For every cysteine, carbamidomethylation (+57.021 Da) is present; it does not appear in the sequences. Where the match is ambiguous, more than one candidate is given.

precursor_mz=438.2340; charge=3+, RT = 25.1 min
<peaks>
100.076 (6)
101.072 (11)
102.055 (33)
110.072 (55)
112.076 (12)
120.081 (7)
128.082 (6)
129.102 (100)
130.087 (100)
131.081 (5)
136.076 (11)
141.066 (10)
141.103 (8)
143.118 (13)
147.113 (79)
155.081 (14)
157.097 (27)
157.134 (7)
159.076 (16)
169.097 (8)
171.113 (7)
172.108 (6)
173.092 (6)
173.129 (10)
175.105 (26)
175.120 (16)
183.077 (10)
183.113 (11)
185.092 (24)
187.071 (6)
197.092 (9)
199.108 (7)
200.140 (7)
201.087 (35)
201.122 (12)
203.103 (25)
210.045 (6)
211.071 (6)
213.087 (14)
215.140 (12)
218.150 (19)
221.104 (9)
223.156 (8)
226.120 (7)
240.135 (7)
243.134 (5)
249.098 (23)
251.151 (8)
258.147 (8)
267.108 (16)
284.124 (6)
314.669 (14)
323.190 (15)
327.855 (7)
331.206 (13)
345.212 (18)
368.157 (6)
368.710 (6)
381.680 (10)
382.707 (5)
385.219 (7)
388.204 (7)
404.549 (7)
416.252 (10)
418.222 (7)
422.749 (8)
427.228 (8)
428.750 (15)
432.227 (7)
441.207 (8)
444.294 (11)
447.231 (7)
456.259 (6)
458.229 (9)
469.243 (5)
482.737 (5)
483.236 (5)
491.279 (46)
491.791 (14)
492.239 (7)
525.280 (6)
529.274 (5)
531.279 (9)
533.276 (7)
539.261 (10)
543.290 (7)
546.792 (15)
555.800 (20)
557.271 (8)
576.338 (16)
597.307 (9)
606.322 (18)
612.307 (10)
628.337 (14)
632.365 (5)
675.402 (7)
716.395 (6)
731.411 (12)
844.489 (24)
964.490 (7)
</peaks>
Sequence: TTEHLDRELAK [almost certain]
Mods: none; Molecular formula: C55H93N17O20; Calculated monoisotopic mass: 1311.6783 Da; Intensity explained: 45%; Organism: Caenorhabditis elegans; Order not fixed by the main ion series: D6-L9
Fragment annotation:
* 102.055 = imm E
* 110.072 = imm H
* 129.102 = y1-H2O
* 130.087 = y1-NH3
* 147.113 = y1
* 185.092 = b2-H2O
* 200.140 = y2-H2O
* 201.122 = y2-NH3
* 203.103 = b2
* 218.150 = y2
* 327.855 = y8³⁺
* 368.157 = internal-TEH
* 385.219 = internal-LDR
* 404.549 = y10³⁺
* 422.749 = y7²⁺
* 432.227 = p-H2O³⁺
* 491.279 = y8²⁺
* 546.792 = y9-H2O²⁺
* 555.800 = y9²⁺
* 606.322 = y10²⁺
* 731.411 = y6
* 844.489 = y7

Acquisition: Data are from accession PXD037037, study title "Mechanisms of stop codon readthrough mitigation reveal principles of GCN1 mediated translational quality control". Species listed for the study: Caenorhabditis elegans and Homo sapiens. Proteins were proteolysed with trypsin. Fragmentation was carried out by HCD, with Q Exactive HF as the instrument.